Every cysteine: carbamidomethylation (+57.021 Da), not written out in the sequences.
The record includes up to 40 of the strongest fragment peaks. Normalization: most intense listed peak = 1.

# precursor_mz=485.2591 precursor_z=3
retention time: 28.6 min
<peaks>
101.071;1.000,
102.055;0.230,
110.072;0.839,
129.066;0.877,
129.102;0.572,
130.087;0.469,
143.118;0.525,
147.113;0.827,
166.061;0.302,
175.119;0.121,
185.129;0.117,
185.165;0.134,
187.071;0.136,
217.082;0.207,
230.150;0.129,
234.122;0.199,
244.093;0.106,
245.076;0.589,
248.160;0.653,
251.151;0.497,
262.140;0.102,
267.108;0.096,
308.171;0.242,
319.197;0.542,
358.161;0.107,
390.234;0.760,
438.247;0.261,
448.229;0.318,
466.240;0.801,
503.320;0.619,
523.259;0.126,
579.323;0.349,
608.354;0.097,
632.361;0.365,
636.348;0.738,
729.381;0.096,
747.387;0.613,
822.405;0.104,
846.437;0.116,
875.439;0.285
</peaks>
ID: IHGSALGADELAATK
Reliability: near certain, 99%
Runners-up: none close
Molecular formula: C62H104N18O22
Monoisotopic mass: 1452.7573 Da
Error: -1.2 ppm
Intensity explained: 89%
Backbone bonds with an ion: 12 of 14
Stretches of unproven order: I1-H2, S4-A5
Assigned peaks: 101.071 [int GA-CO], 102.055 [imm E], 110.072 [imm H], 129.066 [int GA], 129.102 [y1-H2O], 130.087 [y1-NH3], 147.113 [y1], 185.129 [int AL], 187.071 [int AD], 217.082 [int DE-CO], 230.150 [y2-H2O], 244.093 [int GAD], 245.076 [int DE], 248.160 [y2], 251.151 [b2], 308.171 [b3], 319.197 [y3], 358.161 [int DEL], 390.234 [y4], 438.247 [a5], 448.229 [b5-H2O], 466.240 [b5], 503.320 [y5], 579.323 [b6], 608.354 [a7], 632.361 [y6], 636.348 [b7], 729.381 [y7-H2O], 747.387 [y7], 822.405 [b9], 875.439 [y9]

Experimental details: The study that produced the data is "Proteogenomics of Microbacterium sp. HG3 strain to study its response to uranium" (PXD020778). In terms of species, the sample is from Microbacterium sp. The study examines the proteome of Microbacterium sp. HG3 exposed to 10 µM uranyl nitrate compared with unexposed control cultures. Samples were taken 30 min, 4 h and 24 h after exposure, and spectra were searched against a protein database derived from the strain's complete genome. Sample details: strain: HG3. Proteins were proteolysed with trypsin. Mass spectrometer used: Q Exactive HF.